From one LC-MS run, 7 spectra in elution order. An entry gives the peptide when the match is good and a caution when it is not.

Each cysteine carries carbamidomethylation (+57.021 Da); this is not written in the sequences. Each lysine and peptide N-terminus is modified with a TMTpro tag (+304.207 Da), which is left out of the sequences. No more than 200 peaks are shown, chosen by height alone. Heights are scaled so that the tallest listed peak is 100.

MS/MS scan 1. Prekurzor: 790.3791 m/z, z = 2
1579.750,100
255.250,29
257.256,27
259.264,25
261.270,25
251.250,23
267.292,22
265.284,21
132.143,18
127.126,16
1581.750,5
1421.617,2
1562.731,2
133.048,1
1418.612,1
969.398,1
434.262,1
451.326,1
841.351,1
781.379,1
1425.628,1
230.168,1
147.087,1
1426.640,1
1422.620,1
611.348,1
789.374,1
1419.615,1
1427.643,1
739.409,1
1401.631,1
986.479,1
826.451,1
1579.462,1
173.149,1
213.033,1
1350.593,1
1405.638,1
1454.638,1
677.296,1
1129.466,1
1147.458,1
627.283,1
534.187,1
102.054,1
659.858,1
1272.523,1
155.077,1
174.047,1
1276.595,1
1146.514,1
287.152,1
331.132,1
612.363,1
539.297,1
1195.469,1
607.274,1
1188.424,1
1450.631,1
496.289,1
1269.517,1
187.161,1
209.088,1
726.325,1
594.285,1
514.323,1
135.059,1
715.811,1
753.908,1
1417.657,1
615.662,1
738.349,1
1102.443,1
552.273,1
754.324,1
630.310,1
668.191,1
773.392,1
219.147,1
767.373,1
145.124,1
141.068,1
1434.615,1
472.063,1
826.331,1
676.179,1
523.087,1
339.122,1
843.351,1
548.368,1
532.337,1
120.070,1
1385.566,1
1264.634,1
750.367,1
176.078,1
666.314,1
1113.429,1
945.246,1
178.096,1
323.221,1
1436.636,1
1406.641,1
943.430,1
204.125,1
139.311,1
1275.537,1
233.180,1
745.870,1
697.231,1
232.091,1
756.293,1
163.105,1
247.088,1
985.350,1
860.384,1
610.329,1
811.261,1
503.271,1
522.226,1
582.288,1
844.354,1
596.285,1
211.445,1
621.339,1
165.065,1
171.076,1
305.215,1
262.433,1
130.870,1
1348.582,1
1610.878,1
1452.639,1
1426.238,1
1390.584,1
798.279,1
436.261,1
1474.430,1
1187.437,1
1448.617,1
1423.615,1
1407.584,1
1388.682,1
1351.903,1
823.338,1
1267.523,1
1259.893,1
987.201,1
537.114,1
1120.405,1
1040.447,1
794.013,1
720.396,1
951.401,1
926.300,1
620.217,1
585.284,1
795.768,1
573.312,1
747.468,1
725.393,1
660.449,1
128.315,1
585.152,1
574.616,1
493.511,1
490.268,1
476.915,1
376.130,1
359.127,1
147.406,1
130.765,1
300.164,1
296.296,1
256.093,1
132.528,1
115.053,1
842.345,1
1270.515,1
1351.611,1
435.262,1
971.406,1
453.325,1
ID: ECCSQCK
Posterior probability: 90%
Bonds covered: 6 of 6 | Precursor neutral mass: 1578.744 Da
Peak annotations:
- imm. E, 102.054
- reporter, 127.126
- reporter, 132.143
- tag ion, 305.215
- b(1), 434.262
- b(1) 13C, 435.262
- y(1), 451.326
- b(2), 594.285
- y(2), 611.348
- a(3), 726.325
- y(3), 739.409
- b(3), 754.324
- prec-H2O^2, 781.379
- b(4)-H2O, 823.338
- y(4), 826.451
- b(4), 841.351
- b(5)-H2O, 951.401
- b(5), 969.398
- y(5), 986.479
- y(6)-NH3, 1129.466
- y(6), 1146.514
- prec, 1579.750

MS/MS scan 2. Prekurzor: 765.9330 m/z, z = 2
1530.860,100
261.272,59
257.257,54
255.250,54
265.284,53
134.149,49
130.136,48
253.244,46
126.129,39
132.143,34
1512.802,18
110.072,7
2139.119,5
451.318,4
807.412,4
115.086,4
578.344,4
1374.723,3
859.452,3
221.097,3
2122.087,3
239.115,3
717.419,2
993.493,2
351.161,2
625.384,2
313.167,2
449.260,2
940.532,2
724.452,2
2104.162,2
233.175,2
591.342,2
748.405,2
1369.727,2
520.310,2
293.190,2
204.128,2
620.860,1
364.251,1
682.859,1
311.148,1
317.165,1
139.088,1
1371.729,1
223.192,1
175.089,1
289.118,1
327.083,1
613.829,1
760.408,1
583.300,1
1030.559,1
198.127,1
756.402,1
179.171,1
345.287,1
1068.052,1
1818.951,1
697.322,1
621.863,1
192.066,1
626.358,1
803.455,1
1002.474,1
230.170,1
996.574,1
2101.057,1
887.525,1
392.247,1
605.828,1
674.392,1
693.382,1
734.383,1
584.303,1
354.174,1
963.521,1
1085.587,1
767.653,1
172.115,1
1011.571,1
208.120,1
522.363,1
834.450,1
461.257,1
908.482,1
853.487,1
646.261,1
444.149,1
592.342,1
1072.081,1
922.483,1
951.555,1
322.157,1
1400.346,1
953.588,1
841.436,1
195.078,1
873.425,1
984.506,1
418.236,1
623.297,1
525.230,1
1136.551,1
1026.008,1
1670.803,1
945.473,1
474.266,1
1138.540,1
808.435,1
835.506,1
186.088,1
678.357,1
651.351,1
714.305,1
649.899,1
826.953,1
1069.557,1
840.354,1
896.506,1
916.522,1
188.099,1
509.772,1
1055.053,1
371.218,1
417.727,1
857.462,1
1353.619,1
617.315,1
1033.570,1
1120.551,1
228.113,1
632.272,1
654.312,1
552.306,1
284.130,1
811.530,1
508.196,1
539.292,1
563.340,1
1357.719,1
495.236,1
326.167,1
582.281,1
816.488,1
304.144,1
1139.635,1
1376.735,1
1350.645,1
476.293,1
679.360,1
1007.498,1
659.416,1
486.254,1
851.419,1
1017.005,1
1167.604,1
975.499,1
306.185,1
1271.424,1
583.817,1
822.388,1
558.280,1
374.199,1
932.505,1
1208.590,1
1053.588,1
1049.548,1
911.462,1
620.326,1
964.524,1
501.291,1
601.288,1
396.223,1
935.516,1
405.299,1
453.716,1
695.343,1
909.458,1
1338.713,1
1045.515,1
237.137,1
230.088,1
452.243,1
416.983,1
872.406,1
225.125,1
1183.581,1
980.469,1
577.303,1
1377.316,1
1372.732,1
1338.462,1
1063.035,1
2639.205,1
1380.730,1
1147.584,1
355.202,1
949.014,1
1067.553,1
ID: SQASEVSSK
Posterior probability: 90%
Bonds covered: 7 of 8 | Precursor neutral mass: 1529.851 Da
Peak annotations:
- reporter, 126.129
- reporter, 130.136
- reporter, 132.143
- reporter, 134.149
- a(1), 364.251
- b(1), 392.247
- y(1), 451.318
- b(2), 520.310
- a(3), 563.340
- b(3), 591.342
- b(3) 13C, 592.342
- y(3), 625.384
- y(4), 724.452
- b(5), 807.412
- y(5), 853.487
- y(6), 940.532
- b(7)-H2O, 975.499
- y(7), 1011.571
- y(8), 1139.635
- prec, 1530.860

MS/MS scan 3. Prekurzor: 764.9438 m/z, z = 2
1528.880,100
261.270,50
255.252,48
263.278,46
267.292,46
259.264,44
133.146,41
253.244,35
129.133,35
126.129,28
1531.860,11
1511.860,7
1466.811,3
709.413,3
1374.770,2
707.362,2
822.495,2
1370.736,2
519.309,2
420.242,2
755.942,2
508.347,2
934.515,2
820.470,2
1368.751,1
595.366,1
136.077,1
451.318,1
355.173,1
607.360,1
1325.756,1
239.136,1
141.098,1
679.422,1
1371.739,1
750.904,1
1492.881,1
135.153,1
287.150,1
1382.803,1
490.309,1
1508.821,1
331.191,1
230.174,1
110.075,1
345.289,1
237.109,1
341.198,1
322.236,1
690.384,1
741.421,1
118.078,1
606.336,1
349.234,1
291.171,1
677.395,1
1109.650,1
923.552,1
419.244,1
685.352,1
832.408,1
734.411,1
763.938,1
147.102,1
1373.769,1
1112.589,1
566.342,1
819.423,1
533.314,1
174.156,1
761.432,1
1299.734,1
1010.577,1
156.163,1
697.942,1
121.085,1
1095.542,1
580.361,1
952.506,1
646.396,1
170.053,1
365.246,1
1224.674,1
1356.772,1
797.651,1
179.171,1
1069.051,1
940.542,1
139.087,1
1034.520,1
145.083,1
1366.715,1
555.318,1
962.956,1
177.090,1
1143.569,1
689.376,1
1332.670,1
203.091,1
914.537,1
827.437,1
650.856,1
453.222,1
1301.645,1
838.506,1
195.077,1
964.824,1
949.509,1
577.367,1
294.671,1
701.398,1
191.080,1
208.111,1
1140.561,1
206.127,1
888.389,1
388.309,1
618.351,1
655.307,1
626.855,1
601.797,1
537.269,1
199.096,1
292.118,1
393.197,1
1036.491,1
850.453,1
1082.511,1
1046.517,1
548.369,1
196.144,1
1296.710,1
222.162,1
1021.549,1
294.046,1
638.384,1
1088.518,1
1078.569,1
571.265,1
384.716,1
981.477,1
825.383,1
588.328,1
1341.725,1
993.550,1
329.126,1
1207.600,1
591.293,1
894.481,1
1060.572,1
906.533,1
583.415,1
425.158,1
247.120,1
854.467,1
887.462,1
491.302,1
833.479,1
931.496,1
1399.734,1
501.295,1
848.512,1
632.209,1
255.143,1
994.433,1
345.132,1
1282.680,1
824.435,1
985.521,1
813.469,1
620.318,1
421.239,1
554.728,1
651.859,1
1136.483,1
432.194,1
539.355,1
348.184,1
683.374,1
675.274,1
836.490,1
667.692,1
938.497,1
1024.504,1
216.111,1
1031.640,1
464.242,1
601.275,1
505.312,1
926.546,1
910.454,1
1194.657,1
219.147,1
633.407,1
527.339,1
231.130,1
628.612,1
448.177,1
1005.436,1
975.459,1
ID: DVSTLNSGK
Posterior probability: 90%
Bonds covered: 8 of 8 | Precursor neutral mass: 1527.873 Da
Peak annotations:
- reporter, 126.129
- reporter, 129.133
- reporter, 133.146
- reporter, 135.153
- b(1), 420.242
- y(1), 451.318
- b(2)-H2O, 501.295
- y(2), 508.347
- b(2), 519.309
- y(8)^2, 555.318
- y(3)-H2O, 577.367
- b(3)-H2O, 588.328
- y(3), 595.366
- b(3), 606.336
- b(4)-H2O, 689.376
- y(4), 709.413
- prec-H2O^2, 755.942
- b(5), 820.470
- y(5), 822.495
- y(6)-NH3, 906.533
- y(6), 923.552
- b(6), 934.515
- y(7)-NH3, 993.550
- y(7), 1010.577
- b(7), 1021.549
- b(8)-H2O, 1060.572
- b(8), 1078.569
- y(8), 1109.650
- prec, 1528.880

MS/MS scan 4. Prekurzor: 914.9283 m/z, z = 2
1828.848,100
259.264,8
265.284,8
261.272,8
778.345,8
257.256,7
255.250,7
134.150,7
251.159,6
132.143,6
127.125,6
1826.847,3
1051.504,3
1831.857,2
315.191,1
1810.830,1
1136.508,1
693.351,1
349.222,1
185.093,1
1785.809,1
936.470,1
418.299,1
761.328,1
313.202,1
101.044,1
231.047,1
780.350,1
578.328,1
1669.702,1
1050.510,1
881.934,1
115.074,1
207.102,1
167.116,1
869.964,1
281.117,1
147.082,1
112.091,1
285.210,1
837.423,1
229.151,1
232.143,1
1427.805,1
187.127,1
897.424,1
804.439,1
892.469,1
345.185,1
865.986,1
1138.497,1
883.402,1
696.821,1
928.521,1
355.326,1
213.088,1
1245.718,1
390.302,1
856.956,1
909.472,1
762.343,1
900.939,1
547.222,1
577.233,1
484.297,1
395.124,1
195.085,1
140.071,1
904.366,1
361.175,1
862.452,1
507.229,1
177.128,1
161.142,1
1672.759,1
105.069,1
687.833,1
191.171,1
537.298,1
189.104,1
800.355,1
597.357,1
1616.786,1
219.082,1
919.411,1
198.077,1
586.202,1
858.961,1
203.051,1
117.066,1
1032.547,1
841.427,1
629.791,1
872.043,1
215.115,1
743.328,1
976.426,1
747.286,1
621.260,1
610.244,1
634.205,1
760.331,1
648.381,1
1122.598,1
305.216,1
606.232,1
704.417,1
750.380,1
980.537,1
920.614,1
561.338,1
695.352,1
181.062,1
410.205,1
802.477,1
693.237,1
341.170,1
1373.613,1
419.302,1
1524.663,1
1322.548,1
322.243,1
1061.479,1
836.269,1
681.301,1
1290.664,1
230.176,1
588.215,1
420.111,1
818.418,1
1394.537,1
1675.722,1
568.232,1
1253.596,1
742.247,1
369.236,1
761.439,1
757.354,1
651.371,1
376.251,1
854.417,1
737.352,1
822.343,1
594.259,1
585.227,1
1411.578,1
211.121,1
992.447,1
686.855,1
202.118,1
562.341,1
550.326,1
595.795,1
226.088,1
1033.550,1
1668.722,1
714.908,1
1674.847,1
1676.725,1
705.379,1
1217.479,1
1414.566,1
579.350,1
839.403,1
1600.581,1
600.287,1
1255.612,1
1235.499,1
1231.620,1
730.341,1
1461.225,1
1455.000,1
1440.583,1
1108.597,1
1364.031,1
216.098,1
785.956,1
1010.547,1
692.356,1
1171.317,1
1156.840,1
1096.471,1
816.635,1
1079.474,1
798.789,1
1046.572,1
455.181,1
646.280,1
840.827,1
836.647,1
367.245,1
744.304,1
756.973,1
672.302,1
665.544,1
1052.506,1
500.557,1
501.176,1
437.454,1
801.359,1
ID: LCDGSVDPSSSMGGR
Posterior probability: 60%
Precursor neutral mass: 1827.842 Da
Peak annotations:
- reporter, 127.125
- reporter, 132.143
- reporter, 134.150
- y(2)-NH3, 215.115
- y(2), 232.143
- tag ion, 305.216
- a(1), 390.302
- b(1), 418.299
- b(1) 13C, 419.302
- y(5), 507.229
- a(2), 550.326
- y(6)-NH3, 577.233
- b(2), 578.328
- y(6), 594.259
- y(7), 681.301
- b(3), 693.351
- b(4), 750.380
- y(8)-H2O, 760.331
- y(8)-NH3, 761.328
- y(8), 778.345
- b(5), 837.423
- b(6), 936.470
- y(10), 992.447
- b(7), 1051.504
- b(7) 13C, 1052.506
- y(11)-H2O, 1061.479
- y(11), 1079.474
- y(12), 1136.508
- y(14)-NH3, 1394.537
- y(14), 1411.578
- prec, 1828.848

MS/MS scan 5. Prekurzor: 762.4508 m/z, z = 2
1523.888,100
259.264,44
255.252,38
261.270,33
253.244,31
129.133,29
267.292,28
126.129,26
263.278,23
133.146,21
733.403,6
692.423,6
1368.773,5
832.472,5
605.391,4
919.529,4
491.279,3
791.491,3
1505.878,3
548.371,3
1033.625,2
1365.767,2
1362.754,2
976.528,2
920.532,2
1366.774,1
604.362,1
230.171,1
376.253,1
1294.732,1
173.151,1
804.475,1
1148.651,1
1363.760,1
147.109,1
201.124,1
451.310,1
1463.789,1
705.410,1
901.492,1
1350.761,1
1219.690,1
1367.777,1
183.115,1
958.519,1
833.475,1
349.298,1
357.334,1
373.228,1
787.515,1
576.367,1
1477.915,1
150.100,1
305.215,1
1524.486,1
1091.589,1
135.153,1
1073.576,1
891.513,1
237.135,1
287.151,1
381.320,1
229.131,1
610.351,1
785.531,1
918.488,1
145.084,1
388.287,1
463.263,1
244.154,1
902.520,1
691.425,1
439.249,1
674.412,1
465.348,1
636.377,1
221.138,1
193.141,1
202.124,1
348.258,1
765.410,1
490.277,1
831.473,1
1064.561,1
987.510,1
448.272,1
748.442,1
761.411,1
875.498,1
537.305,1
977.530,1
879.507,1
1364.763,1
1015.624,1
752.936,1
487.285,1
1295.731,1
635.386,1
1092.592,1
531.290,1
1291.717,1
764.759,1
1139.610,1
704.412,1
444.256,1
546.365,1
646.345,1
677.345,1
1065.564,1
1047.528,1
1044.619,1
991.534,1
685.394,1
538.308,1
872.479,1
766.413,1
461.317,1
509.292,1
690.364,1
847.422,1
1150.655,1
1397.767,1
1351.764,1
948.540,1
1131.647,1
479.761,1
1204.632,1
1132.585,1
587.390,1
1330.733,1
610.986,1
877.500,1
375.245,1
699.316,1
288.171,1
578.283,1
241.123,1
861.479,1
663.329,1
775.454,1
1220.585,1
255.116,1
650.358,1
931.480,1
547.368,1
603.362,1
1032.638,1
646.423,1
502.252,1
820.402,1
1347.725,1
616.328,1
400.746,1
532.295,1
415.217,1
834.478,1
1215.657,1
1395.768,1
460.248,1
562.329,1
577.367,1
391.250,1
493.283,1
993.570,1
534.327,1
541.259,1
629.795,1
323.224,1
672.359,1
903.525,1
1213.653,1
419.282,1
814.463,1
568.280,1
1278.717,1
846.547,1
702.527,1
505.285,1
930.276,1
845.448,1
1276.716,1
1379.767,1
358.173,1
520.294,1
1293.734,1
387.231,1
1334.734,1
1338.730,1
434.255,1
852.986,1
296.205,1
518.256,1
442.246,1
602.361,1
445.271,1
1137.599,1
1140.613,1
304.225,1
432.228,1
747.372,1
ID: ADIEVSGPK
Posterior probability: 90%
Bonds covered: 8 of 8 | Precursor neutral mass: 1522.887 Da
Peak annotations:
- reporter, 126.129
- reporter, 129.133
- reporter, 133.146
- reporter, 135.153
- tag ion, 305.215
- a(1), 348.258
- b(1), 376.253
- b(2), 491.279
- y(2), 548.371
- a(3), 576.367
- a(3) 13C, 577.367
- b(3), 604.362
- y(3), 605.391
- y(4)-H2O, 674.412
- y(4), 692.423
- a(4), 705.410
- b(4), 733.403
- y(5), 791.491
- a(5), 804.475
- b(5)-H2O, 814.463
- b(5), 832.472
- b(5) 13C, 833.475
- b(5) 13C2, 834.478
- b(6)-H2O, 901.492
- y(6)-H2O, 902.520
- y(6)-H2O 13C, 903.525
- b(7)-H2O, 958.519
- b(7), 976.528
- b(7) 13C, 977.530
- y(7)-H2O, 1015.624
- y(7), 1033.625
- b(8), 1073.576
- y(8), 1148.651
- prec, 1523.888

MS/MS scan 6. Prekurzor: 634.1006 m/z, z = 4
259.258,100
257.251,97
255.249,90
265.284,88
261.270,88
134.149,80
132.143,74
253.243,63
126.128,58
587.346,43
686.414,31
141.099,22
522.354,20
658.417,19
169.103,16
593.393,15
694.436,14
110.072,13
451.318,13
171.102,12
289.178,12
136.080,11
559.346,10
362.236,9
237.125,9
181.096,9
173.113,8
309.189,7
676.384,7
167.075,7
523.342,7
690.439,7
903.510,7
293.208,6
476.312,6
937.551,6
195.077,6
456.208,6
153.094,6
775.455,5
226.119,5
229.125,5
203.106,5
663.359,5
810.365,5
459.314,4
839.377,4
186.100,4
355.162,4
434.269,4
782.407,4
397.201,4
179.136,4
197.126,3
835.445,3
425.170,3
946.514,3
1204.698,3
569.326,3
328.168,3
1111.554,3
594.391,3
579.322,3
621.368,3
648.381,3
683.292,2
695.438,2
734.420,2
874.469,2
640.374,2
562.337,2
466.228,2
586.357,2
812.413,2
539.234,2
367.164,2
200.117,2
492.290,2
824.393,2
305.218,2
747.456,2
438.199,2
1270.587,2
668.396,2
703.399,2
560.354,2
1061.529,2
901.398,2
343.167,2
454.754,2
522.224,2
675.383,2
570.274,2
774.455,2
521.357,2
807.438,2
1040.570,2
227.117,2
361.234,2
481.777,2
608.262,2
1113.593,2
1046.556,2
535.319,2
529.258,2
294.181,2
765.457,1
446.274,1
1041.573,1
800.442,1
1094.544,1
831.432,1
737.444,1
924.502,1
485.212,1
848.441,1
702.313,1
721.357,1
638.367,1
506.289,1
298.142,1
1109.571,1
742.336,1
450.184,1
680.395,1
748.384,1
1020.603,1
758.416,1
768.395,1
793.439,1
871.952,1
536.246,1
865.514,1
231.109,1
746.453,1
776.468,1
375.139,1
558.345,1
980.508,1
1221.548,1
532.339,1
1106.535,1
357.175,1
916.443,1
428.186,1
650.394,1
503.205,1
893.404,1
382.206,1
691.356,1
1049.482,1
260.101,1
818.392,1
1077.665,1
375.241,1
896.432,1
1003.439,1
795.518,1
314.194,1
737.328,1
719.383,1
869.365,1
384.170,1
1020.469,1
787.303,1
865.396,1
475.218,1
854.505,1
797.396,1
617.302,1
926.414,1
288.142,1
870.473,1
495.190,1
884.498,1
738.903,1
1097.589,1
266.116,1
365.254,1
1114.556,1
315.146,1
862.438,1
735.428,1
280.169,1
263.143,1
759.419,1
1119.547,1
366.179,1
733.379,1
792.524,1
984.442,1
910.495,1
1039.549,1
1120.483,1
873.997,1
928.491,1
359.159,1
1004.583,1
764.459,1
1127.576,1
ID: GPQVPAGEPTQETSGVTAAK
Posterior probability: 90%
Bonds covered: 10 of 19 | Precursor neutral mass: 2532.373 Da
Peak annotations:
- reporter, 126.128
- reporter, 132.143
- reporter, 134.149
- b(1), 362.236
- y(1), 451.318
- y(2), 522.354
- a(3), 559.346
- a(3) 13C, 560.354
- b(3)-H2O, 569.326
- b(3), 587.346
- y(3), 593.393
- y(3) 13C, 594.391
- a(4), 658.417
- b(4)-H2O, 668.396
- b(4), 686.414
- y(4), 694.436
- y(4) 13C, 695.438
- y(12)-NH3^2, 738.903
- b(5)-H2O, 765.457
- y(5)-NH3, 776.468
- y(14)-H2O^2, 831.432
- b(6), 854.505
- y(7), 937.551
- y(8)-H2O, 1020.603
- b(8), 1040.570
- b(8) 13C, 1041.573

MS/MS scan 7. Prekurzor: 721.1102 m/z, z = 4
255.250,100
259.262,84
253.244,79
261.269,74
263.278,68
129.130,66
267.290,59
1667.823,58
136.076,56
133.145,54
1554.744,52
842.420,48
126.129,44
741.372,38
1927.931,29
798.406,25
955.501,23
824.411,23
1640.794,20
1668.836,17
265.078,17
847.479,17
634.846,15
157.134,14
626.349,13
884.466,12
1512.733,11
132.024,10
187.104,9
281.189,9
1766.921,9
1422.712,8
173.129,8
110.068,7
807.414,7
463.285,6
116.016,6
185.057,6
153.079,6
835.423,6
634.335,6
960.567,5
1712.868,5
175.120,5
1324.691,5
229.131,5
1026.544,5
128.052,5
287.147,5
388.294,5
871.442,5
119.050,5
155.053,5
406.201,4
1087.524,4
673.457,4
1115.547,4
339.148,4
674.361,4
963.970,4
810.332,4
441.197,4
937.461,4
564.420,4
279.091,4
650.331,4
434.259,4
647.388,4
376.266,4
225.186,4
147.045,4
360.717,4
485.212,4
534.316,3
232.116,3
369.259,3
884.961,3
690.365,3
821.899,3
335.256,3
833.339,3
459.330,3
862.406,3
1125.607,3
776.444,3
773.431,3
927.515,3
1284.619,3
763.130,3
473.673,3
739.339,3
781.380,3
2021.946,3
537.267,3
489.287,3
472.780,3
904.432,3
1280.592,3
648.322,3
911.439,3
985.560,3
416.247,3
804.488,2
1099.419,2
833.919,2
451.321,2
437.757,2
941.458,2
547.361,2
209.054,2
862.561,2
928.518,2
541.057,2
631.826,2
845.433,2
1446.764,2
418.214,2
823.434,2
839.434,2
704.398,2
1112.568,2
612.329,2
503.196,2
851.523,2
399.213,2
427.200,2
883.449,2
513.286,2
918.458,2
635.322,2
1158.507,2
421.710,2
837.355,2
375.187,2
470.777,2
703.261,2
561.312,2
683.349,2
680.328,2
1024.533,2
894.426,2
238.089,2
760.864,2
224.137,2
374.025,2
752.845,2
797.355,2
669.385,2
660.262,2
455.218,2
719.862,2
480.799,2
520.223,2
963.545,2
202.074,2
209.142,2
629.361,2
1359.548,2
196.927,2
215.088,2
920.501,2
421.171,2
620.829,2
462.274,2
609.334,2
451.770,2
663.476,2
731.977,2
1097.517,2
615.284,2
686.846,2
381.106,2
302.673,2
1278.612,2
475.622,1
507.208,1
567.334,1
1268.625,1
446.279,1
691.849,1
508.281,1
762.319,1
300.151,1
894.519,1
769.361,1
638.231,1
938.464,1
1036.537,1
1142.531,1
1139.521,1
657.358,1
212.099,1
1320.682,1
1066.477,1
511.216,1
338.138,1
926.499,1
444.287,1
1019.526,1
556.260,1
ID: ASYDTLCVLDGDKDSINCAR
Posterior probability: 99%
Bonds covered: 12 of 19 | Precursor neutral mass: 2880.412 Da
Peak annotations:
- reporter, 126.129
- reporter, 129.130
- reporter, 133.145
- imm. Y, 136.076
- y(1), 175.120
- y(2)-NH3, 229.131
- b(2), 463.285
- y(4)-NH3, 503.196
- y(4), 520.223
- b(3), 626.349
- y(8)^2, 634.335
- y(9)-NH3^2, 683.349
- y(9)^2, 691.849
- b(4), 741.372
- y(11)-NH3^2, 769.361
- b(5)-H2O, 824.411
- b(5), 842.420
- a(6), 927.515
- a(6) 13C, 928.518
- b(6), 955.501
- y(14)^2, 963.970
- b(7)-H2O, 1097.517
- b(7), 1115.547
- y(10)-NH3, 1422.712
- y(11), 1554.744
- y(12), 1667.823
- y(12) 13C, 1668.836
- y(13), 1766.921

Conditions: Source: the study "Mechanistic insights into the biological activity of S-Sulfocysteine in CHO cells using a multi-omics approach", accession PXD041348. Origin (species): Cricetulus griseus. Digestion was done with trypsin. Instrument: timsTOF Pro.